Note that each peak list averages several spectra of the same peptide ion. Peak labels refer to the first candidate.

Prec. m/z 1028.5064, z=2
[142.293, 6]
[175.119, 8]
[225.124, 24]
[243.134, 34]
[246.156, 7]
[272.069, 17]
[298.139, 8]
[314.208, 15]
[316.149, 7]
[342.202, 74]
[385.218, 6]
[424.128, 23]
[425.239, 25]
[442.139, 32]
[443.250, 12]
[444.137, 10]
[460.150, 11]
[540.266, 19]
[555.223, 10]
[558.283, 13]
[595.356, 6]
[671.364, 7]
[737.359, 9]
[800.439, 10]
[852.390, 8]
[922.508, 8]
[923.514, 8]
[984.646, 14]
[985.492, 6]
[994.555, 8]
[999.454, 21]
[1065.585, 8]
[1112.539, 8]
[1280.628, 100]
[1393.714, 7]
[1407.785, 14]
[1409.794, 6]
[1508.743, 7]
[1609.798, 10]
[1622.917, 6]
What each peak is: 175.12 is y1; 246.16 is y2; 298.14 is int(VTD-H2O); 314.21 is int(LVT); 316.15 is int(VTD); 737.36 is y6; 852.39 is y7; 999.45 is y8; 1112.54 is y9; 1280.63 is y11; 1393.71 is y12; 1508.74 is y13; 1609.80 is y14
Best match: M[Oxidation]SLVTDLPAIFDQFSEAR
Confidence: 99%
Could also be: none found
PTMs: oxidation on M1
Molecular formula: C91H142N22O30S
Protein: Putative dehydratase subunit YjiM (yjiM, P39384)
Protein's organism: Escherichia coli
Residues whose order the peaks leave open: M1-V4, P8-A9, Q13-E16

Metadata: The sample analysed here came from Escherichia coli. Ions fragmented via HCD.